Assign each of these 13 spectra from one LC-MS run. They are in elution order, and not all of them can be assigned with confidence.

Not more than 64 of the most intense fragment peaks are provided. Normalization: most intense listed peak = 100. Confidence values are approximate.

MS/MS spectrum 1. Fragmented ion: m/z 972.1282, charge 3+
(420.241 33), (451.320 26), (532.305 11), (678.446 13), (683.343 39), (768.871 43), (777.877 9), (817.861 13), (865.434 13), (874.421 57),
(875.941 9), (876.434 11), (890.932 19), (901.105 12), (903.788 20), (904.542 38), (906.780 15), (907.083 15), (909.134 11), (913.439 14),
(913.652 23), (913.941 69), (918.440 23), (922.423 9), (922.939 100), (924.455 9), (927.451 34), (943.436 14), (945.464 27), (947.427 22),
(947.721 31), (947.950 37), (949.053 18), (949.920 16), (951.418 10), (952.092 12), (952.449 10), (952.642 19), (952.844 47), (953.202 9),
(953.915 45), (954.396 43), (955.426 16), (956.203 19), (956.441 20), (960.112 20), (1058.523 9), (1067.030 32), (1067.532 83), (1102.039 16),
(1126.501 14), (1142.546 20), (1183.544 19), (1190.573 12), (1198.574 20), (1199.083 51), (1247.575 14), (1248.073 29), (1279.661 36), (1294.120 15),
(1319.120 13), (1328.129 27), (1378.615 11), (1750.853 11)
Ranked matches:
#1 (tmtpro)-N(deam)GHS(ph)PERPTASDC(cam)QSPENIK(tmtpro) as its M+1 isotope: toss-up, 50%
#2 none of these: toss-up, 50%
Peak labels: 1067.532 [y16++ isotope] | 1199.083 [y19-H3PO4++ isotope] | 768.871 [b12-H3PO4++] | 683.343 [b4-H3PO4+] | 904.542 [y5+] | 1279.661 [y8+] | 420.241 [b1+] | 1067.030 [y16++] | 1248.073 [y19++ isotope] | 945.464 [y14-NH3++] | 451.320 [y1+] | 1198.574 [y19-H3PO4++] | 956.441 [b15-H3PO4++] | 1126.501 [b18-H3PO4++] | 1247.575 [y19++] | 678.446 [y3+] | 817.861 [b12++] | 1750.853 [y13+] | 875.941 [y13++] | 1058.523 [y16-NH3++]

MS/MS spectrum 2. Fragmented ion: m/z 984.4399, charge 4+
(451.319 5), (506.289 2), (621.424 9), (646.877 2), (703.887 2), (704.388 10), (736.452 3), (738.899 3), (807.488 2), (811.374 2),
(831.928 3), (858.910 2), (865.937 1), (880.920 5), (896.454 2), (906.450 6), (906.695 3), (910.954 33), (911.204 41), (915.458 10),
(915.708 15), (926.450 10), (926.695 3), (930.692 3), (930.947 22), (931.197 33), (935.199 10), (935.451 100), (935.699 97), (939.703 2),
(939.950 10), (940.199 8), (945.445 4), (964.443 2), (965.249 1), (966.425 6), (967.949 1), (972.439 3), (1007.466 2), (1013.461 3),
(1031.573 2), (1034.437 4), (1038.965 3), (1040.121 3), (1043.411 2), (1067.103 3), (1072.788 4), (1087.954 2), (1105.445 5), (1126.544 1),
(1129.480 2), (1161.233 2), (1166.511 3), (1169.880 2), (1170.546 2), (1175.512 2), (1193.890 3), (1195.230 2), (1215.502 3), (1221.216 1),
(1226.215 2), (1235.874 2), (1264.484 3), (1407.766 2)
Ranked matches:
#1 (tmtpro)-SNPQK(tmtpro)EDS(ph)ADEHRS(ph)S(ph)EEESHADGLK(tmtpro): likely, 65%
#2 (tmtpro)-SNPQK(tmtpro)EDS(ph)ADEHRS(ph)SEEES(ph)HADGLK(tmtpro): long shot, 15%
#3 (tmtpro)-SNPQK(tmtpro)EDS(ph)ADEHRSS(ph)EEES(ph)HADGLK(tmtpro): long shot, 10%
Positional isomers that this scan does not fully resolve.
Source protein: Zinc finger and SCAN domain-containing protein 21 (Zscan21, Q07231); Organism: Mus musculus
Peak labels (top candidate): 704.388 [b7++] | 621.424 [y3+] | 880.920 [b10++] | 451.319 [y1+] | 1105.445 [b22+++] | 945.445 [b11++] | 736.452 [y4+] | 831.928 [b10-H3PO4++] | 1067.103 [b21+++] | 1166.511 [b14-H2O++] | 1038.965 [y15-H3PO4++] | 1264.484 [y18++] | 1215.502 [y18-H3PO4++] | 738.899 [b8-H3PO4++] | 1407.766 [b7+] | 807.488 [y5+] | 1043.411 [b20+++] | 646.877 [b6++] | 1031.573 [y7+] | 896.454 [b11-H3PO4++] | 1087.954 [y15++] | 506.289 [b2+] | 1175.512 [b14++] | 1126.544 [b14-H3PO4++]

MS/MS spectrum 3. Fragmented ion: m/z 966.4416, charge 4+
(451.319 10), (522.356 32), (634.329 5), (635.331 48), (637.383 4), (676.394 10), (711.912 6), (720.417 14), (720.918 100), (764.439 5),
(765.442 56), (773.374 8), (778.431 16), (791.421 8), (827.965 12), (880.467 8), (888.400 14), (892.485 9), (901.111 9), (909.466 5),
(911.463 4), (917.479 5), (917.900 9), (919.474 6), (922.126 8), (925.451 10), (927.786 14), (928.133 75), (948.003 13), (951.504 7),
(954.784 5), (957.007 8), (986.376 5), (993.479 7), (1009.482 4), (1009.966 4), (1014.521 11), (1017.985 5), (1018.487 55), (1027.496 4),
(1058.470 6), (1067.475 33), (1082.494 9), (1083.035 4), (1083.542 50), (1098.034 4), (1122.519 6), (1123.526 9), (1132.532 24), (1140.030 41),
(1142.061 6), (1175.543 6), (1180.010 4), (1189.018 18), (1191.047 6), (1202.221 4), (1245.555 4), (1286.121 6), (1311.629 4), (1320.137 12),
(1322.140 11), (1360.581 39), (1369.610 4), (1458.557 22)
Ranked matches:
#1 (tmtpro)-GNSLDSDEC(cam)SLSSGTQSSGC(cam)PVAESRRDS(ph)K(tmtpro) as its M+1 isotope: toss-up, 45%
#2 (tmtpro)-GNSLDSDEC(cam)SLSSGTQSSGC(cam)PVAES(ph)RRDSK(tmtpro) as its M+1 isotope: long shot, 15%
#3 (tmtpro)-GNSLDSDEC(cam)SLSSGTQS(ph)SGC(cam)PVAESRRDSK(tmtpro) as its M+1 isotope: long shot, 10%
#4 (tmtpro)-GNSLDSDEC(cam)SLSSGTQSS(ph)GC(cam)PVAESRRDSK(tmtpro) as its M+1 isotope: long shot, 10%
#5 none of these: long shot, 20%
Positional isomers that this scan does not fully resolve.
Source protein: Rho guanine nucleotide exchange factor TIAM2 (Tiam2, Q6ZPF3); Organism: Mus musculus
Peak labels (top candidate): 451.319 [y1+] | 676.394 [b4+] | 1123.526 [b8+ isotope] | 791.421 [b5+] | 993.479 [b7+] | 1122.519 [b8+] | 911.463 [y14-H3PO4++] | 1098.034 [y18-H3PO4++]

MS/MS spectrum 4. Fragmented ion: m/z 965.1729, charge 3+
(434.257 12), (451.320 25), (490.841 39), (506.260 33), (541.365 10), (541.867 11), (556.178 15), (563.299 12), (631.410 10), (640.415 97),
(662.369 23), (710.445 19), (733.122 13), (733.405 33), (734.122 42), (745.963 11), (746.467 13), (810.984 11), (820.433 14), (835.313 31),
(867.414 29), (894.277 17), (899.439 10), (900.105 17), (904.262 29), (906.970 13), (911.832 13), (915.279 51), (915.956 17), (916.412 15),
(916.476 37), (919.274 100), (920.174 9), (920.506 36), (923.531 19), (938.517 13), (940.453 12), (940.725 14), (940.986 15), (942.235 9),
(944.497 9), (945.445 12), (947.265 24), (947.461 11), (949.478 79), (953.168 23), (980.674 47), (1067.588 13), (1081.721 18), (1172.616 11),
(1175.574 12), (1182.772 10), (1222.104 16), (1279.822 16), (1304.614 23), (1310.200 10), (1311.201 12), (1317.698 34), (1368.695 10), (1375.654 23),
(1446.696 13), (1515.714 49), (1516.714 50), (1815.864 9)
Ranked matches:
#1 (tmtpro)-EEVASEPEEAAS(ph)PTTPK(tmtpro)K(tmtpro) as its M+1 isotope: near certain, 99%
Source protein: Nucleolar protein 56 (Nop56, Q9D6Z1); Organism: Mus musculus
Peak labels: 640.415 [y6++] | 949.478 [b6+] | 1516.714 [b12-H3PO4+ isotope] | 1515.714 [b12-H3PO4+] | 980.674 [y3+] | 490.841 [y3++] | 733.405 [b4+] | 451.320 [y1+] | 662.369 [b3+] | 1375.654 [b10+] | 1304.614 [b9+] | 923.531 [y12-H3PO4++] | 710.445 [y8-H3PO4++] | 1081.721 [y4+] | 1279.822 [y6+] | 820.433 [b5+] | 1446.696 [b11+] | 746.467 [y9-H3PO4++ isotope] | 563.299 [b2+] | 434.257 [b1+] | 1175.574 [b8+] | 541.867 [y4++ isotope] | 745.963 [y9-H3PO4++] | 1172.616 [b17-H3PO4++] | 1182.772 [y5+] | 541.365 [y4++] | 631.410 [y6-H2O++]

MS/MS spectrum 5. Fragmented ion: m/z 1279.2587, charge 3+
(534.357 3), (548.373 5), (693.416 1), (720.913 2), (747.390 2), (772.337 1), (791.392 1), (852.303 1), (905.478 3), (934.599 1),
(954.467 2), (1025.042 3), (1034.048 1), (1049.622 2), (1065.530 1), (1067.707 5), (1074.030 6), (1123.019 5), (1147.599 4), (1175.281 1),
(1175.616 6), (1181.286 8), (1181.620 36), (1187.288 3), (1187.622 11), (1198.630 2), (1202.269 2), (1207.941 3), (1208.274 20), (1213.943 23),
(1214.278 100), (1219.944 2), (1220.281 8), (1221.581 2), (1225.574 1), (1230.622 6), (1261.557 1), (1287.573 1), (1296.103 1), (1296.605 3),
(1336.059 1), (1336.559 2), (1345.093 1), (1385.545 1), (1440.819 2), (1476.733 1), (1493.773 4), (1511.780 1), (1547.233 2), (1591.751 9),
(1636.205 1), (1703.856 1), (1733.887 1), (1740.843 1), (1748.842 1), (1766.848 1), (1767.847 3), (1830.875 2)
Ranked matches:
#1 (tmtpro)-QK(tmtpro)S(ph)DAEEDGVT(ph)GS(ph)QDEEDSK(tmtpro)PK(tmtpro): very likely, 85%
#2 none of these: long shot, 15%
Precursor error: -2.4 ppm; Source protein: Calnexin (Canx, P35564); Organism: Mus musculus
Peak labels: 1591.751 [b8+] | 1074.030 [y14-H3PO4++] | 548.373 [y2+] | 1067.707 [y4+] | 1123.019 [y14++] | 1147.599 [b4+] | 1493.773 [b8-H3PO4+] | 905.478 [y11-H3PO4++] | 534.357 [y4++] | 1296.605 [y18-H3PO4++ isotope] | 1336.559 [b18-H3PO4++ isotope] | 954.467 [y11++] | 1830.875 [b11-H3PO4+] | 1440.819 [y7+] | 720.913 [y7++] | 1049.622 [b4-H3PO4+] | 747.390 [b8-H3PO4++] | 1296.103 [y18-H3PO4++] | 1345.093 [y18++] | 1636.205 [b20-NH3++] | 1476.733 [b7+] | 1336.059 [b18-H3PO4++] | 934.599 [b3-H3PO4+]

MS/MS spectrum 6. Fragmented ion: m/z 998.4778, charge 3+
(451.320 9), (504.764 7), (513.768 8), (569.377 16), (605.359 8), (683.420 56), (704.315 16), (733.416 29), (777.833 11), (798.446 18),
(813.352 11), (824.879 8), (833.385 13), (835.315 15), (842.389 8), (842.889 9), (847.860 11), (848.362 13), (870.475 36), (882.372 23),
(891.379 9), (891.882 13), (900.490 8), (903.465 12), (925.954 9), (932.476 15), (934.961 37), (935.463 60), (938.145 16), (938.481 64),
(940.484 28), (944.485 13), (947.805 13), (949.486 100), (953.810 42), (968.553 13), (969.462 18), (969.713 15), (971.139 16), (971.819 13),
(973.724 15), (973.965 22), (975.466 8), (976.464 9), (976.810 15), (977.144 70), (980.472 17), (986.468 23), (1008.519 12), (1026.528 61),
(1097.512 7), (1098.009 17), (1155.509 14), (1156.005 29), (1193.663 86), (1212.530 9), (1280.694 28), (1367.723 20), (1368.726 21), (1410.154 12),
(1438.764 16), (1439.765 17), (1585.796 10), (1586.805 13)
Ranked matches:
#1 (tmtpro)-TQAQHSS(ph)PGEM(ox)ASSPQGLDNPALLR as its M+1 isotope: very likely, 90%
#2 (tmtpro)-TQAQHS(ph)SPGEM(ox)ASSPQGLDNPALLR as its M+1 isotope: long shot, 10%
Positional isomers that this scan does not fully resolve.
Source protein: Protein DDI1 homolog 2 (Ddi2, A2ADY9); Organism: Mus musculus
Peak labels (top candidate): 1193.663 [y11+] | 977.144 [p-CH4SO+++ isotope] | 1026.528 [b7-H3PO4+] | 935.463 [y18++ isotope] | 683.420 [y6+] | 934.961 [y18++] | 870.475 [b5+] | 1156.005 [b19++ isotope] | 733.416 [b4+] | 1280.694 [y12+] | 940.484 [b6-NH3+] | 1368.726 [y13+ isotope] | 1367.723 [y13+] | 798.446 [y7+] | 1439.765 [y14+ isotope] | 704.315 [b10++] | 569.377 [y5+] | 1438.764 [y14+] | 976.810 [p-CH4SO+++] | 1155.509 [b19++] | 1586.805 [y15+ isotope] | 891.882 [b14-H2O++ isotope] | 968.553 [y9+] | 848.362 [b13-H2O++ isotope] | 777.833 [b11++] | 813.352 [b12++] | 847.860 [b13-H2O++] | 1585.796 [y15+] | 925.954 [y18-H2O++] | 891.379 [b14-H2O++] | 1212.530 [b20++] | 513.768 [b7-H3PO4++] | 605.359 [b3+]

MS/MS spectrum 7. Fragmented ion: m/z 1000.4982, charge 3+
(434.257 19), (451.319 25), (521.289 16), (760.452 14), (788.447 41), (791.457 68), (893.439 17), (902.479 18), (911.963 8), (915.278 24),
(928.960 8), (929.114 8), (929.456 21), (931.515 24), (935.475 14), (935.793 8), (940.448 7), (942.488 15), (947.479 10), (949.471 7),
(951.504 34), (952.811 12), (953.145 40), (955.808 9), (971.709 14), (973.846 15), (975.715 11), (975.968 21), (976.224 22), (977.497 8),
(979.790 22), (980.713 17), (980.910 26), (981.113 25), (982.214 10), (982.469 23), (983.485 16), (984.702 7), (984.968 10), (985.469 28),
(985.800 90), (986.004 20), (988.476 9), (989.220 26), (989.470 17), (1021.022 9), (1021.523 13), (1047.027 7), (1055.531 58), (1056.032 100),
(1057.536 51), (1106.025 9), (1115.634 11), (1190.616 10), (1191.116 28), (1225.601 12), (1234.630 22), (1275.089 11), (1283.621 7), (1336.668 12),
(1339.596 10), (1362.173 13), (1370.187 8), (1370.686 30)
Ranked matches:
#1 (tmtpro)-ESPGIPTPC(cam)QREEAIAS(ph)PNEK(tmtpro) as its M+1 isotope: very likely, 90%
Source protein: Rho GTPase-activating protein 31 (Arhgap31, A6X8Z5); Organism: Mus musculus
Peak labels: 1056.032 [b17-H3PO4++ isotope] | 791.457 [y4+] | 1055.531 [b17-H3PO4++] | 788.447 [b5+] | 1191.116 [y19-H3PO4++ isotope] | 451.319 [y1+] | 931.515 [y6-H3PO4+] | 929.456 [b14++ isotope] | 434.257 [b1+] | 893.439 [b13++] | 521.289 [b2+] | 760.452 [a5+] | 1021.523 [b16++ isotope] | 1115.634 [y8-H3PO4+] | 1190.616 [y19-H3PO4++] | 1021.022 [b16++] | 1106.025 [y16++] | 928.960 [b14++] | 940.448 [y5-H2O+]

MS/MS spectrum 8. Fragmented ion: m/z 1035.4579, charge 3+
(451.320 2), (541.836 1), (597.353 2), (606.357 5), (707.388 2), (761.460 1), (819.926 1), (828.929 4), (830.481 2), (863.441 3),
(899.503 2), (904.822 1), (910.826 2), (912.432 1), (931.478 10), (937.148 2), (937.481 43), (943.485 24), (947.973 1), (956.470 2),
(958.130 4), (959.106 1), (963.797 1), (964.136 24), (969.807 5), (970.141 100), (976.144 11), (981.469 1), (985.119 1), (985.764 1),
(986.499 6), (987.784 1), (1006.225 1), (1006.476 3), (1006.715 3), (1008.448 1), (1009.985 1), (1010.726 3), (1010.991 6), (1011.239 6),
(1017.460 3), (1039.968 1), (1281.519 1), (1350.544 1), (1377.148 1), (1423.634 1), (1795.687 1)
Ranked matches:
#1 (tmtpro)-SRVNS(ph)S(ph)GES(ph)GGESDEFLQSRK(tmtpro): very likely, 85%
#2 none of these: long shot, 15%
Precursor error: -0.9 ppm; Source protein: Eukaryotic translation initiation factor 5B (Eif5b, Q05D44); Organism: Mus musculus
Peak labels: 606.357 [y7++] | 828.929 [y12++] | 863.441 [y13-H3PO4++] | 956.470 [y15-H3PO4++] | 451.320 [y1+] | 707.388 [y9++] | 597.353 [y7-H2O++] | 830.481 [b5-H3PO4+] | 912.432 [y13++] | 1350.544 [b9-H3PO4+] | 761.460 [b4+] | 1281.519 [b8+] | 1795.687 [b14-H3PO4+] | 1039.968 [y16-H3PO4++] | 541.836 [y6++] | 819.926 [y12-H2O++]

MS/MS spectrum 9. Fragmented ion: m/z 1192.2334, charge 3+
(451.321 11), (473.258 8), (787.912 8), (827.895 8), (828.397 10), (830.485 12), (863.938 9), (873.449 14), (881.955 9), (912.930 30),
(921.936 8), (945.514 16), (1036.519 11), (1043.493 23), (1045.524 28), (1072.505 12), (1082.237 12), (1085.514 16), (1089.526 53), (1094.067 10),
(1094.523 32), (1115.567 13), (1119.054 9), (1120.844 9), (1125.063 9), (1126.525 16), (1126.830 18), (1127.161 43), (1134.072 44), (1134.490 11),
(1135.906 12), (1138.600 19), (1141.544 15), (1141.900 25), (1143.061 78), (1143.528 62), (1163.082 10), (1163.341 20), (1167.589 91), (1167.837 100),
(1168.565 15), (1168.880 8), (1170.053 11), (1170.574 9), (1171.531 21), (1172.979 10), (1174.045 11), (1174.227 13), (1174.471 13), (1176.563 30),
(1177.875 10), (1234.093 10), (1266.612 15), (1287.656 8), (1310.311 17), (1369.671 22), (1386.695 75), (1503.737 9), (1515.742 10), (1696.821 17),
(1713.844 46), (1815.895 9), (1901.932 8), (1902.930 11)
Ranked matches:
#1 (tmtpro)-RS(ph)NSVDTGPSSSLSTPTEPLSPTSSLGEERN as its M+1 isotope: toss-up, 45%
#2 (tmtpro)-RSNS(ph)VDTGPSSSLSTPTEPLSPTSSLGEERN as its M+1 isotope: toss-up, 45%
Positional isomers that this scan does not fully resolve.
Source protein: Glycogen [starch] synthase, muscle (Gys1, Q9Z1E4); Organism: Mus musculus
Peak labels (top candidate): 1386.695 [y13+] | 1089.526 [y10+] | 1713.844 [y16+] | 1094.523 [b18++] | 1176.563 [y11+] | 1045.524 [b18-H3PO4++] | 1043.493 [b6+] | 1369.671 [y13-NH3+] | 1696.821 [y16-NH3+] | 945.514 [b6-H3PO4+] | 1126.525 [b7-H2O+] | 1085.514 [b18-H2O++] | 1072.505 [y10-NH3+] | 830.485 [b5-H3PO4+] | 1902.930 [y18+ isotope] | 828.397 [b13-NH3++] | 1234.093 [b21-H2O++] | 1515.742 [y14+] | 1094.067 [b19-H3PO4++] | 881.955 [b15-H3PO4++] | 473.258 [b6-H3PO4++] | 921.936 [b15-H2O++] | 827.895 [b13-H2O++] | 1901.932 [y18+] | 787.912 [b13-H3PO4++]

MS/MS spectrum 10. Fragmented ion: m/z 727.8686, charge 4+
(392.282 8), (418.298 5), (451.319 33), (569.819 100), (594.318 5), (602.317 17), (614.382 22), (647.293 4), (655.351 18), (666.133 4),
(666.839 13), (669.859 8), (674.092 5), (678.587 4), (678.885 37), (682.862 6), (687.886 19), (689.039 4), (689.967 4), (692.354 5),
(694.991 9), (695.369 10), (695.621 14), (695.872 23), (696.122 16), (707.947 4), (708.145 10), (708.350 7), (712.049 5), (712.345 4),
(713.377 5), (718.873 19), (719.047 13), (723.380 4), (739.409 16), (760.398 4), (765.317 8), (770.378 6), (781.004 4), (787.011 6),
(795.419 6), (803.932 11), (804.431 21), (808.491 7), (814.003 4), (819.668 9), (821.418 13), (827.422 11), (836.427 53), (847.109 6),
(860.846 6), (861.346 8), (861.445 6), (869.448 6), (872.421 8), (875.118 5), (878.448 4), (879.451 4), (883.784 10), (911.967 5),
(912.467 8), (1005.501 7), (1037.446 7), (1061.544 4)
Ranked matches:
#1 (tmtpro)-AS(ph)SRIGETDELPEIRVDAASPGPR as its M+1 isotope: toss-up, 45%
#2 (tmtpro)-ASS(ph)RIGETDELPEIRVDAASPGPR as its M+1 isotope: toss-up, 40%
#3 none of these: long shot, 15%
Positional isomers that this scan does not fully resolve.
Source protein: Bridge-like lipid transfer protein family member 1 (Bltp1, A2AAE1); Organism: Mus musculus
Peak labels (top candidate): 569.819 [y11++] | 836.427 [b13-H3PO4++] | 804.431 [y15++ isotope] | 655.351 [y7+] | 602.317 [b9-H3PO4++] | 739.409 [y14++] | 666.839 [b10-H3PO4++] | 803.932 [y15++] | 912.467 [y17++ isotope] | 770.378 [y8+] | 795.419 [y15-NH3++] | 861.445 [y16++] | 682.862 [y13++] | 869.448 [y9+] | 911.967 [y17++] | 723.380 [b11-H3PO4++] | 1061.544 [y20++]

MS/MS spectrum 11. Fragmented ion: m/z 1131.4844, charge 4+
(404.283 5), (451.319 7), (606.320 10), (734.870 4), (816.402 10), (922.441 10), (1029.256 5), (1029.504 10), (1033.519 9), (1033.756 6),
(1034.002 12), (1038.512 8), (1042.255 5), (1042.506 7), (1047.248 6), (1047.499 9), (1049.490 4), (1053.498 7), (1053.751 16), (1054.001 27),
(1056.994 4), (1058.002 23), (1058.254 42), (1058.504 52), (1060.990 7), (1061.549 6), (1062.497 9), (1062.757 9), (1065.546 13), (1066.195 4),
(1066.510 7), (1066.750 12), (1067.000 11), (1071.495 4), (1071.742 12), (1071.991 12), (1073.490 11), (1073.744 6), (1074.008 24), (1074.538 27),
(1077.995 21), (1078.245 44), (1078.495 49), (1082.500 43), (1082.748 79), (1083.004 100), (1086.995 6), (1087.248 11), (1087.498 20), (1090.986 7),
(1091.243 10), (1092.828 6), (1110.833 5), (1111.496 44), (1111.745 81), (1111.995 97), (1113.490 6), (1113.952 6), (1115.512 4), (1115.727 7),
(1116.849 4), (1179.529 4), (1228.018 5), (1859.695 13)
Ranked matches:
#1 (tmtpro)-SRSFQVSDEQYPDAT(ph)DEDLTS(ph)HM(ox)K(tmtpro)S(ph)GES(ph)K(tmtpro): toss-up, 45%
#2 (tmtpro)-SRSFQVSDEQYPDAT(ph)DEDLT(ph)SHM(ox)K(tmtpro)S(ph)GES(ph)K(tmtpro): long shot, 15%
#3 (tmtpro)-SRSFQVSDEQYPDAT(ph)DEDLT(ph)S(ph)HM(ox)K(tmtpro)SGES(ph)K(tmtpro): long shot, 15%
#4 (tmtpro)-SRSFQVSDEQYPDATDEDLT(ph)S(ph)HM(ox)K(tmtpro)S(ph)GES(ph)K(tmtpro): long shot, 5%
#5 none of these: long shot, 20%
Positional isomers that this scan does not fully resolve.
Peak labels (top candidate): 606.320 [b8++] | 816.402 [b11++] | 922.441 [b13++] | 451.319 [y1+] | 1228.018 [b18++] | 734.870 [b10++] | 1056.994 [b16-H3PO4++]

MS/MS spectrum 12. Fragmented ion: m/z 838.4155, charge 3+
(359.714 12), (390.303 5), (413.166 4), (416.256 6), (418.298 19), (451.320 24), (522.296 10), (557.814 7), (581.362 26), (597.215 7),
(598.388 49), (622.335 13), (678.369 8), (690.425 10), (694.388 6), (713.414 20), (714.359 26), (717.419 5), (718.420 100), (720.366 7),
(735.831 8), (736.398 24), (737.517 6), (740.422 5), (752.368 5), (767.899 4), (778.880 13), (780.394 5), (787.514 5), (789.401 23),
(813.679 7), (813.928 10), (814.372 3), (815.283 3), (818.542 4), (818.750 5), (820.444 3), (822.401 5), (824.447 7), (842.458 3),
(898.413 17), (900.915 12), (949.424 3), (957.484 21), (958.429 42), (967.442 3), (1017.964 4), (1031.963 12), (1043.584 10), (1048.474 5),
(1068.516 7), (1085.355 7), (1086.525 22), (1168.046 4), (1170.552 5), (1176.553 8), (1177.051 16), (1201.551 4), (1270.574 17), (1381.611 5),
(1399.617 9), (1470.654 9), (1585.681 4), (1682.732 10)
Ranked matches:
#1 (tmtpro)-IYHLPDAES(-h2o)DEDEDFK(tmtpro): very likely, 90%
Precursor error: -0.3 ppm; Source protein: Septin-2 (Septin2, P42208); Organism: Mus musculus
Peak labels: 718.420 [b3+] | 598.388 [y2+] | 958.429 [b14++] | 581.362 [b2+] | 714.359 [b10++] | 451.320 [y1+] | 1086.525 [y6+] | 957.484 [y5+] | 713.414 [y3+] | 418.298 [b1+] | 1270.574 [y8+] | 898.413 [y13++] | 778.880 [b11++] | 622.335 [b8++] | 359.714 [b3++] | 1031.963 [b15++] | 900.915 [b13++] | 1043.584 [b6+] | 522.296 [b6++] | 690.425 [a3+] | 1682.732 [y12+] | 1399.617 [y9+] | 1470.654 [y10+] | 735.831 [y10++] | 824.447 [y4-H2O+] | 1068.516 [y6-H2O+] | 557.814 [b7++] | 597.215 [internal-PDAES(-h2o)D] | 416.256 [b4++] | 390.303 [a1+] | 1048.474 [y15++] | 1381.611 [y9-H2O+] | 1585.681 [y11+] | 1201.551 [y7+] | 413.166 [internal-PDAE] | 949.424 [b14-H2O++] | 842.458 [y4+]

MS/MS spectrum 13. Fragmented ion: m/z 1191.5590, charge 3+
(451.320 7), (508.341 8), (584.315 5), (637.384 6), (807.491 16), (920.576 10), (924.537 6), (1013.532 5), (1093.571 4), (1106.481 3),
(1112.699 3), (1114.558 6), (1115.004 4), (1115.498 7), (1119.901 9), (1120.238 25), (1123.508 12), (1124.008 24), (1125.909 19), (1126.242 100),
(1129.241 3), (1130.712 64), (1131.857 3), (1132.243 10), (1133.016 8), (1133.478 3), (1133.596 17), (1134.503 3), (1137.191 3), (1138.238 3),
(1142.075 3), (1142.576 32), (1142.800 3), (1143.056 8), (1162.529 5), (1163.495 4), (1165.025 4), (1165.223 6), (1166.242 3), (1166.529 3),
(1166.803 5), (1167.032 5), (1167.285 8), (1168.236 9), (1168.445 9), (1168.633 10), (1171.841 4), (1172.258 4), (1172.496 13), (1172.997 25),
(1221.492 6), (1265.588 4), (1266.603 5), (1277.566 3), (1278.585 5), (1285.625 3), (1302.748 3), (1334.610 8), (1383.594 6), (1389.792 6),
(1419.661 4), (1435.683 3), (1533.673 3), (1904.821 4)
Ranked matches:
#1 (tmtpro)-LSRHGS(ph)GADS(ph)DYENTQSGDPLLGLEGK(tmtpro) as its M+1 isotope: toss-up, 45%
#2 (tmtpro)-LS(ph)RHGSGADS(ph)DYENTQSGDPLLGLEGK(tmtpro) as its M+1 isotope: long shot, 20%
#3 (tmtpro)-LSRHGS(ph)GADSDY(ph)ENTQSGDPLLGLEGK(tmtpro) as its M+1 isotope: long shot, 10%
#4 (tmtpro)-LSRHGS(ph)GADSDYENT(ph)QSGDPLLGLEGK(tmtpro) as its M+1 isotope: long shot, 5%
#5 none of these: long shot, 20%
Positional isomers that this scan does not fully resolve.
Peak labels (top candidate): 1130.712 [y8+] | 1172.997 [b19-H3PO4++ isotope] | 807.491 [y5+] | 1172.496 [b19-H3PO4++] | 920.576 [y6+] | 508.341 [y2+] | 1334.610 [b10-H3PO4+] | 451.320 [y1+] | 1221.492 [b19++] | 1389.792 [y11+] | 637.384 [y3+] | 924.537 [b6-H3PO4+] | 584.315 [b9-H3PO4++] | 1265.588 [b9+] | 1277.566 [b21-H3PO4++] | 1112.699 [y8-H2O+]

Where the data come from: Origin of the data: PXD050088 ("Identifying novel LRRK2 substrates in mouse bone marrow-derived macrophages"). Species of origin: Mus musculus. The study asks how the Parkinson's disease-linked LRRK2 G2019S variant, and a kinase-dead D1994A mutant, change LRRK2 substrate phosphorylation in mouse bone marrow-derived macrophages after lysosomal damage. Wild-type and mutant macrophages, untreated or treated with LLOMe, were compared by TMTpro 16-plex proteomics and phosphoproteomics with four replicates per condition. Cells lysed in urea buffer, reduced, alkylated, digested with LysC and trypsin, TMTpro 16-plex labelled and pooled. Phosphopeptides enriched by sequential metal oxide affinity chromatography (SMOAC), basic reversed-phase fractionated, analysed on an Orbitrap Eclipse with HCD MS2 or SPS MS3. The sample: material: bone marrow-derived macrophages. The enzyme used for digestion was trypsin. Precursors were fragmented using CID; instrument: Orbitrap Eclipse.